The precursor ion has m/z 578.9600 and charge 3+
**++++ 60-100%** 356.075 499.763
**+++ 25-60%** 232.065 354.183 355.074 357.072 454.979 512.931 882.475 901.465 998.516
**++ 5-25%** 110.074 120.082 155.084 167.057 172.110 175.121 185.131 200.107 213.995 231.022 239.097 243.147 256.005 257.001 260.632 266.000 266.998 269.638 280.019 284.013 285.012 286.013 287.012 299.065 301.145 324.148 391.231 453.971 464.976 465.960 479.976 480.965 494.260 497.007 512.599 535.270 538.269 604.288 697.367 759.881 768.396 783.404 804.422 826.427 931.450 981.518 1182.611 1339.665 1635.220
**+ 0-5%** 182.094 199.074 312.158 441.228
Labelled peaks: 175.121 (y1) | 441.228 (y3) | 604.288 (y4) | 804.422 (y6) | 901.465 (y7) | 998.516 (y8) | 499.763 (y8²⁺) | 1182.611 (y10) | 768.396 (y14²⁺) | 512.599 (y14³⁺) | 200.107 (b2) | 354.183 (b4) | 759.881 (y14-NH3²⁺) | 182.094 (b2-H2O) | 535.270 (b6-H2O) | 172.110 (a2) | 538.269 (PGAQPS internal) | 110.074 (imm(H))
Top candidate: QAPGAQPSPPTVYHER
Probability correct: 99%
Close rivals: none found
Chemical formula: C76H115N23O24
Mass error: +5.5 ppm
Intensity explained: 35%
Bond coverage: 9 of 15
Source protein: Josephin-2 (JOSD2, Q8TAC2)
Residues: 3-18
Organism: Homo sapiens
Neutral mass: 1733.858 Da

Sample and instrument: The sample analysed here came from Homo sapiens. The spectra were recorded with HCD fragmentation.